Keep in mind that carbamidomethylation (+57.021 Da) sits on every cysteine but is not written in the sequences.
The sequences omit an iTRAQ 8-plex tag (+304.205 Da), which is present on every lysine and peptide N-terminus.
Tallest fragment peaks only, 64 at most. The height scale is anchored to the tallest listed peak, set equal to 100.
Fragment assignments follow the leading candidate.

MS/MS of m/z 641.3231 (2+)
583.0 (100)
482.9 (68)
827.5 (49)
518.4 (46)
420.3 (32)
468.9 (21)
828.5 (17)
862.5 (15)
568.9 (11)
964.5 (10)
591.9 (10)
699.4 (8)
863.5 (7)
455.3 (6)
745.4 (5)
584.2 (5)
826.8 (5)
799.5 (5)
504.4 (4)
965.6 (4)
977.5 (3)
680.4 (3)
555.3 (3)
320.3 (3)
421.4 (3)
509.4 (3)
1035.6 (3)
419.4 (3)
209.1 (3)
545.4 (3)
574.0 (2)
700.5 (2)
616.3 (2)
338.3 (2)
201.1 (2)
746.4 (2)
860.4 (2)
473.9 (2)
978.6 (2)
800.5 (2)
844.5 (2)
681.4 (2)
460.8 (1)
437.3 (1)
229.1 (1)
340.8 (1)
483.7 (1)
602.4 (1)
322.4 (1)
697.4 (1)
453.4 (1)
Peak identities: 455.3 -> y4; 699.4 -> y6; 862.5 -> y7; 420.3 -> b1; 680.4 -> b3; 827.5 -> b4; 964.5 -> b5; 482.9 -> b5^2+; 1035.6 -> b6; 518.4 -> b6^2+; 583.0 -> b7^2+; 555.3 -> a2; 799.5 -> a4; 421.4 -> b1 isotope; 700.5 -> y6 isotope; 828.5 -> b4 isotope; 863.5 -> y7 isotope; 965.6 -> b5 isotope
Proposed peptides: {"DYPFHAEV": "99%"}
Elemental formula: C53[13C]7H84N13[15N]O17 | Calculated monoisotopic mass: 1280.6344 Da | Precursor error: -2.2 ppm | Explained intensity: 78% | Cleavages seen: 7 of 7 | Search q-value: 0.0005 | Precursor neutral mass: 1280.632 Da

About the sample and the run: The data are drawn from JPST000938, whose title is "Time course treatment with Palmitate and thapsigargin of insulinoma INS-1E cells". The material is from Rattus rattus. Protease used: trypsin. Measured on LTQ Orbitrap Velos (CID). The fragment scans are low resolution (about ±0.5 m/z).